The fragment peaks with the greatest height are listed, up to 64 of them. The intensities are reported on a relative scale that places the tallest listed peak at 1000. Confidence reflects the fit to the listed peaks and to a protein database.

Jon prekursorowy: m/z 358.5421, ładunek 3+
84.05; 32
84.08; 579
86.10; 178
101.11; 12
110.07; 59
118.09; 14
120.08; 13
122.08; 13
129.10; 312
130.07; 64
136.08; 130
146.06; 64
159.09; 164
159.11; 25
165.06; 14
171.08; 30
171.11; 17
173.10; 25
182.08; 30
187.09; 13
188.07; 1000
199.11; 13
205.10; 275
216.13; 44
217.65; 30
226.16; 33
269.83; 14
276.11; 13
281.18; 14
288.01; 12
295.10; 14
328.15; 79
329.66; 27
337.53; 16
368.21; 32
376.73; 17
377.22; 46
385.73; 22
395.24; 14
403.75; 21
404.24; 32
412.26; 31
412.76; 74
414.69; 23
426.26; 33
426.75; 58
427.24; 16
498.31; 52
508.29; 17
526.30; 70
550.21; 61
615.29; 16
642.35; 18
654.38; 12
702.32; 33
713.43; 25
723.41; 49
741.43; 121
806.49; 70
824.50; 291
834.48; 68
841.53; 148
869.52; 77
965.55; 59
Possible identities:
1. KSKPKNSVW - 90%
Modified residues: none
Molecular formula: C49H80N14O13
Share of listed intensity explained: 30%
From protein: GTP-binding protein Rit1 (RIT1, Q92963)
Residues: 196-204
Protein's organism: Homo sapiens
Residues whose order the peaks leave open: K1-S2, K3-S7
Annotation:
84.05; 32 ?
84.08; 579 K-NH3 immonium
86.10; 178 ?
101.11; 12 a1
110.07; 59 ?
118.09; 14 ?
120.08; 13 ?
122.08; 13 ?
129.10; 312 ?
130.07; 64 ?
136.08; 130 ?
146.06; 64 ?
159.09; 164 W immonium
159.11; 25 ?
165.06; 14 ?
171.08; 30 ?
171.11; 17 ?
173.10; 25 ?
182.08; 30 ?
187.09; 13 y1-H2O
188.07; 1000 ?
199.11; 13 b2-NH3
205.10; 275 y1
216.13; 44 b2
217.65; 30 ?
226.16; 33 ?
269.83; 14 ?
276.11; 13 ?
281.18; 14 ?
288.01; 12 ?
295.10; 14 ?
328.15; 79 ?
329.66; 27 ?
337.53; 16 ?
368.21; 32 ?
376.73; 17 b7-H2O^2
377.22; 46 b7-NH3^2
385.73; 22 b7^2
395.24; 14 ?
403.75; 21 ?
404.24; 32 ?
412.26; 31 ?
412.76; 74 ?
414.69; 23 ?
426.26; 33 b8-H2O^2
426.75; 58 b8-NH3^2
427.24; 16 ?
498.31; 52 ?
508.29; 17 ?
526.30; 70 ?
550.21; 61 ?
615.29; 16 ?
642.35; 18 ?
654.38; 12 ?
702.32; 33 ?
713.43; 25 ?
723.41; 49 ?
741.43; 121 ?
806.49; 70 ?
824.50; 291 ?
834.48; 68 ?
841.53; 148 a8
869.52; 77 b8
965.55; 59 ?

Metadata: Material from Homo sapiens was analysed. Experimental condition: extract: MHC class I immunoprecipitated peptides. Measurement was carried out with no protease digestion. Spectrometer: orbitrap.